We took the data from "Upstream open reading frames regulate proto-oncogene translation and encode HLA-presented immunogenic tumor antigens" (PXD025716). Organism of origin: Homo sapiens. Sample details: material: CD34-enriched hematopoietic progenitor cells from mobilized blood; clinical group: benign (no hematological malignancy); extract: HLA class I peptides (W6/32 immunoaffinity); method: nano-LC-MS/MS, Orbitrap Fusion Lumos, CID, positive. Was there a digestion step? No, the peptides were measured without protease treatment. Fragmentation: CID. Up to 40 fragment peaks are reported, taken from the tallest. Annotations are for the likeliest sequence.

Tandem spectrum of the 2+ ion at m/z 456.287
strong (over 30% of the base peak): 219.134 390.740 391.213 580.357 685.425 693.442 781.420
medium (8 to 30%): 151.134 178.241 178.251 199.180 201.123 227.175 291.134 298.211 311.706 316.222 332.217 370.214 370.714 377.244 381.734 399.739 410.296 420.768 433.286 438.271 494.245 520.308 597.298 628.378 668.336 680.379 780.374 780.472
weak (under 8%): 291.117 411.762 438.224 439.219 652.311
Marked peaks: 219.134 (y2), 332.217 (y3), 420.768 (y8^2), 580.357 (b6), 693.442 (b7), 780.472 (b8), 390.740 (b8^2), 201.123 (y2-H2O), 411.762 (y8-H2O^2), 381.734 (b8-H2O^2), 298.211 (internal-AIL)
Potential peptides:
  APARAILSL: medium
Measured neutral mass: 910.559 Da